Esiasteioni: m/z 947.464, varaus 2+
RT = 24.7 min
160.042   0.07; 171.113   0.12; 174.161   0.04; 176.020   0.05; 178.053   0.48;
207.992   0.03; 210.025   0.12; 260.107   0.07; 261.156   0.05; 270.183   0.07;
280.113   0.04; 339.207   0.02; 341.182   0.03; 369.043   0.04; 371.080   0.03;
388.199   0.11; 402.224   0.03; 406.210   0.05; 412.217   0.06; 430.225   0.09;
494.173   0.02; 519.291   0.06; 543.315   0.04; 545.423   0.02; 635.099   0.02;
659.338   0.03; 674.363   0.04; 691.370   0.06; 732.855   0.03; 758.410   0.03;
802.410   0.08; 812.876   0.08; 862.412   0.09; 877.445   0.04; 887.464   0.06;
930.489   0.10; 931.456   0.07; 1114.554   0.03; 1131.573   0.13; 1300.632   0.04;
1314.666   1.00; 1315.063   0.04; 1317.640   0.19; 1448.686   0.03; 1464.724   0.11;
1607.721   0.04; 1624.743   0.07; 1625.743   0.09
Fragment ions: 261.156 -> y2 +NK; 674.363 -> y5 +REQ; 802.410 -> y6 +Q; 931.456 -> y7 +E; 1131.573 -> y9 +SL; 1317.640 -> y11 +GE; 1464.724 -> y12 +F; 732.855 -> y12++; 1624.743 -> y13 +C[+57.0215]; 812.876 -> y13++; 862.412 -> y14++ +V; 171.113 -> b2 +AV; 270.183 -> b3 +V; 1114.554 -> y9-NH3; 1300.632 -> y11-NH3; 1607.721 -> y13-NH3; 494.173 -> C[+57.0215]FGE internal; 1625.743 -> y13 isotope
Putative IDs: {"AVVC[+57.0215]FGESLEQREQNK": "confident"}
Elemental formula: C79H128N24O28S | Calculated monoisotopic mass: 1892.9051 Da | Precursor neutral mass: 1892.913 Da | Order taken from the database: A1-V2, G6-E7, S8-L9, R12-Q14, N15-K16

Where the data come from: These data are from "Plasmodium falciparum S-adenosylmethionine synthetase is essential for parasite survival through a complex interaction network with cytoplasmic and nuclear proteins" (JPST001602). Digest: trypsin. Fragmentation was done with HCD.